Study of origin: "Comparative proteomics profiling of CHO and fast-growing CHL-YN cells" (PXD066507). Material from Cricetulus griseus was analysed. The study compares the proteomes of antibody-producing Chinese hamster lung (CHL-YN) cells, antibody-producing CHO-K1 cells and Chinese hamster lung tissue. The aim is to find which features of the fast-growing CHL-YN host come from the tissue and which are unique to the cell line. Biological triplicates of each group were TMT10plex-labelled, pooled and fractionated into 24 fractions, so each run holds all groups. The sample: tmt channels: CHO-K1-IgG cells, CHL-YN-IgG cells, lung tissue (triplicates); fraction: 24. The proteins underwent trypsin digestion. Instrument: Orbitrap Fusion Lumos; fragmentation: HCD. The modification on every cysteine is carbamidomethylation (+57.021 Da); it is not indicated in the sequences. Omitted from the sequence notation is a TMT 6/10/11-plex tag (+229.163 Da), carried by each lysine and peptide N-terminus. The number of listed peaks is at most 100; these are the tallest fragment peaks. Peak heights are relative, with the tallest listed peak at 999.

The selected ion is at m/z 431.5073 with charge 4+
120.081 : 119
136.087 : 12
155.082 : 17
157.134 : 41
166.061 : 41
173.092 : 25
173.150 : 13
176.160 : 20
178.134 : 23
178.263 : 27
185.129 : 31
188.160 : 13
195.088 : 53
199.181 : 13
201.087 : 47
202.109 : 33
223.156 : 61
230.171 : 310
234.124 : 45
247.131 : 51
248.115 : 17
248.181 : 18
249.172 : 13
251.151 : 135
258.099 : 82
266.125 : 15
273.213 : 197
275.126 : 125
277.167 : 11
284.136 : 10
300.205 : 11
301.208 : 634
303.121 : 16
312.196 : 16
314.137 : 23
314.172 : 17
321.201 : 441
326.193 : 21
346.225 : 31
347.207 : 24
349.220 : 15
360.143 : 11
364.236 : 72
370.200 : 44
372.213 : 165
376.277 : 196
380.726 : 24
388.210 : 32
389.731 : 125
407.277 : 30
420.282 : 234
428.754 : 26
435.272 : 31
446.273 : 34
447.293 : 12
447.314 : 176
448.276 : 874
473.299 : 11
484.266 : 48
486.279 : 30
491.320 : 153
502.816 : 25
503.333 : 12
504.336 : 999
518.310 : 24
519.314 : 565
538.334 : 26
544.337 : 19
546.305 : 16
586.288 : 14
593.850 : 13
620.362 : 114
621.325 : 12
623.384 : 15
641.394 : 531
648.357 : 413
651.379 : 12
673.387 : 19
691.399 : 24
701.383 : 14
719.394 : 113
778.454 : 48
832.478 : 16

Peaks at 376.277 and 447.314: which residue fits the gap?
That is a gap of 71.037, so it matches alanine (A) (residue mass 71.037).

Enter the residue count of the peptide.
Residue count: 12.

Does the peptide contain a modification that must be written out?
No modification to report.

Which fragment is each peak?
120.08: immonium F
157.13: int AL-CO
173.09: int AE-CO
185.13: int AL
195.09: int HG
201.09: int AE
223.16: int LH-CO
230.17: tag ion
247.13: int HH-CO
251.15: int LH
266.13: int HGA
273.21: a1
275.13: int HH
301.21: b1
314.17: int EAL
321.20: y4^2+
364.24: int LLH
376.28: y1
388.21: int LHH
389.73: y5^2+
420.28: a2
435.27: int ALLH
446.27: y6^2+
447.31: y2
448.28: b2
491.32: a3
502.82: y7^2+
504.34: y3
519.31: b3
538.33: y8^2+
593.85: y9-H2O^2+
620.36: a4
623.38: y4-H2O
641.39: y4
648.36: b4
691.40: a5
701.38: b5-H2O
719.39: b5
778.45: y5
832.48: b6

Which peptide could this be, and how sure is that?
AFAEALLHHGAK (prob. 99%)